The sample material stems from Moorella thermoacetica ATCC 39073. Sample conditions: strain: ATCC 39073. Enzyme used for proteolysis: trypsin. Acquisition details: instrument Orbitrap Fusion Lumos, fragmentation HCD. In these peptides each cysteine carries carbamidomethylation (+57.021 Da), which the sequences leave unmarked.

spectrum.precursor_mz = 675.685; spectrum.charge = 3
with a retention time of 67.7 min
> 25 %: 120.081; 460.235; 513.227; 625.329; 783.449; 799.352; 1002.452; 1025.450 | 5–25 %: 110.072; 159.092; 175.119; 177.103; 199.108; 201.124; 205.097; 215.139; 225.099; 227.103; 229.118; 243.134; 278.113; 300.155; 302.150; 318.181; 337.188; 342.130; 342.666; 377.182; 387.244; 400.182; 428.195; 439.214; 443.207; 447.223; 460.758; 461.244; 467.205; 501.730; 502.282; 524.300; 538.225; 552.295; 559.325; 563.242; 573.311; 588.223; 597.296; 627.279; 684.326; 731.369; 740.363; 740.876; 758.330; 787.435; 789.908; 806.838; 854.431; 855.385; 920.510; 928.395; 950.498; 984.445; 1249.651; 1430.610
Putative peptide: GFLEVETPTMHPIAGGAAAR (confidence 0.90)
Mods: none; Chemical formula: C89H141N25O27S; Theoretical neutral mass: 2024.0149 Da; Share of listed intensity explained: 32%; Precursor neutral mass: 2024.033 Da; Residues whose order the peaks leave open: G1-F2, V5-T7, P8-M10, P12-I13, A14-A19
Annotated peaks: 110.072 is immonium H; 120.081 is immonium F; 175.119 is y1; 177.103 is a2; 205.097 is b2; 300.155 is TPT internal; 318.181 is b3; 447.223 is b4; 460.758 is y10²⁺; 467.205 is PTMH internal; 573.311 is y7; 625.329 is y13²⁺; 731.369 is y15-H2O²⁺; 783.449 is y9; 789.908 is y16²⁺; 854.431 is y17²⁺; 920.510 is y10; 1249.651 is y13